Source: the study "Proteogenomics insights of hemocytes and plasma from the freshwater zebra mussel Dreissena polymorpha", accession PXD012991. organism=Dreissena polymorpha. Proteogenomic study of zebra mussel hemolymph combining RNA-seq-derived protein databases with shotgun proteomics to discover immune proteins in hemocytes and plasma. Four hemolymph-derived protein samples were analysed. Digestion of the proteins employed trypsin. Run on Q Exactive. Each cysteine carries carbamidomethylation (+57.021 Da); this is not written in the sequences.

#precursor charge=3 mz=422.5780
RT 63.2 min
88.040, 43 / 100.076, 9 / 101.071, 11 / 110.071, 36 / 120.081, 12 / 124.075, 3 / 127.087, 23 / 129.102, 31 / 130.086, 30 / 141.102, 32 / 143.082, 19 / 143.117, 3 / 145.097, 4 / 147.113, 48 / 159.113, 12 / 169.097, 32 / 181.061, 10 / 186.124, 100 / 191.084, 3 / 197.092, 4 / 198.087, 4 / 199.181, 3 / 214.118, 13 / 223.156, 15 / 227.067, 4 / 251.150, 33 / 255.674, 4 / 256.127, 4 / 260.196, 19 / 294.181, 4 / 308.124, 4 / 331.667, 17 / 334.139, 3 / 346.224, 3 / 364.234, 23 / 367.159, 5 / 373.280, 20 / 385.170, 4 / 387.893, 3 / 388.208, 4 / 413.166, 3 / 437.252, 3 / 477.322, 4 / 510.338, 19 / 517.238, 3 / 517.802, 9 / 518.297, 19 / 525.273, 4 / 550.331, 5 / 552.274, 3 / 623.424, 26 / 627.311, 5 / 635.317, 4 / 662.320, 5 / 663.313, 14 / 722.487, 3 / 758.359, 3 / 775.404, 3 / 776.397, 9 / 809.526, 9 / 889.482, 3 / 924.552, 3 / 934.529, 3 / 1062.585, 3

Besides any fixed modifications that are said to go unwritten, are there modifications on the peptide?
Negative.

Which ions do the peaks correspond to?
- a2+, 186.124
- y1+, 147.113
- imm(D), 88.040
- imm(H), 110.071
- int(LH), 251.150
- y1-H2O+, 129.102
- y1-NH3+, 130.086
- y5+, 623.424
- int(LHL), 364.234
- y3+, 373.280
- y4+, 510.338
- y9-NH3++, 518.297
- y2+, 260.196
- int(LH-CO), 223.156
- b2+, 214.118
- imm(Q), 101.071
- y7+, 809.526
- y9-H2O++, 517.802
- b2-NH3+, 197.092
- y4++, 255.674
- y8+, 924.552
- y6+, 722.487
- int(SVLH), 437.252

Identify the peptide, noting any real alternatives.
NVQDSVLHLLK (0.99)

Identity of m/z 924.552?
What appears at m/z 924.552 is y8+, namely the last 8 residues (DSVLHLLK), charge 1+.

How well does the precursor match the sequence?
Theory gives m/z 422.5786; the error is then -1.4 ppm.

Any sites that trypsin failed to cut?
Zero.

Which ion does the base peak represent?
That peak, m/z 186.124, is a2+: the first 2 residues (NV), charge 1+, minus CO.